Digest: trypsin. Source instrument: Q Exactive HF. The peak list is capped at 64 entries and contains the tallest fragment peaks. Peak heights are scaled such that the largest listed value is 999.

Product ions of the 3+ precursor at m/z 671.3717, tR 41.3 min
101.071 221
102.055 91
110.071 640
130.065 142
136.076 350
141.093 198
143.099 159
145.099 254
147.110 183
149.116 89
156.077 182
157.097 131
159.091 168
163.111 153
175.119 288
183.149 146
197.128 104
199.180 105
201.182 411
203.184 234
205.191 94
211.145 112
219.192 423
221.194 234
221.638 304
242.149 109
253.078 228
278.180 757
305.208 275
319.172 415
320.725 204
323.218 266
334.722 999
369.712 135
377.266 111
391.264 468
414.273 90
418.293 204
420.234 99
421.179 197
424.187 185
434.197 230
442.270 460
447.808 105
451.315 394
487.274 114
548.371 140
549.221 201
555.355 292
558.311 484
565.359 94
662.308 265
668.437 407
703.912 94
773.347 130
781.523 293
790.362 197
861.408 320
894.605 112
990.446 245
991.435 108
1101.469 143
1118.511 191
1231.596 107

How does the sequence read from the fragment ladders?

The neutral mass is 2011.093 Da for the 3+ precursor at m/z 671.3717.

The y-ion series, read from the C-terminus, with a start of 19.018 (water plus a proton):
y1 175.119: +156.101 = R
y3 319.172: +144.053 = a gap, perhaps G + S
y4 434.197: +115.025 = D
y5 549.221: +115.024 = D
y6 662.308: +113.087 = L/I
y7 790.362: +128.054 = Q
y8 861.408: +71.046 = A
y9 990.446: +129.038 = E
y10 1118.511: +128.065 = Q
y11 1231.596: +113.085 = L/I
MH+ exceeds the last y ion by 780.50, corresponding to a stretch that the mass alone does not identify

b series (read from the N-terminus; start 1.007, a proton):
b1 442.270: +441.263 = H with the terminal +304.21
b2 555.355: +113.085 = L/I
b3 668.437: +113.082 = L/I
b4 781.523: +113.086 = L/I
b5 894.605: +113.082 = L/I

These singly charged ions give only part of the sequence: [iTRAQ8plex]-HLLLLQEAQLDD[144.053]R. L = Leu or Ile.

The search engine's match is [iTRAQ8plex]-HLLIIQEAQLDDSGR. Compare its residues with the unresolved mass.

Gap 144.053 -> SG (144.053)
Peptide mass: 2011.101 Da (calculated).

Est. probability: 99%
Assigned peaks: 175.12 y1, 319.17 y3, 434.20 y4, 549.22 y5, 662.31 y6, 790.36 y7, 861.41 y8, 990.45 y9, 1118.51 y10, 1231.60 y11, 442.27 b1, 221.64 b1++, 555.36 b2, 278.18 b2++, 668.44 b3, 334.72 b3++, 781.52 b4, 391.26 b4++, 894.61 b5, 447.81 b5++, 773.35 y7-NH3, 1101.47 y10-NH3, 414.27 a1, 242.15 internal IQ, 101.07 Q immonium, 102.06 E immonium, 110.07 H immonium